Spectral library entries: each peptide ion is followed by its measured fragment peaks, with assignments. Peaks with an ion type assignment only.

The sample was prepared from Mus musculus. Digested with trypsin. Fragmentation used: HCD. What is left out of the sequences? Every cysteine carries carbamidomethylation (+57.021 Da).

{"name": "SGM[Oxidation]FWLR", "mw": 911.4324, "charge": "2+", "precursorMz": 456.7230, "peakList": [[117.0663, 14, "a2"], [120.0812, 38, "immonium F"], [145.0611, 15, "b2"], [158.0930, 3, "y1-NH3"], [175.1194, 61, "y1"], [228.0984, 7, "b3-CH4SO"], [271.1776, 4, "y2-NH3"], [288.2030, 26, "y2"], [292.0963, 13, "b3"], [424.7243, 37, "precursor-CH4SO^2"], [474.2826, 41, "y3"], [621.3517, 100, "y4"], [704.3887, 12, "y5-CH4SO"], [761.4091, 4, "y6-CH4SO"], [768.3856, 8, "y5"]]}
Reliability: 0.99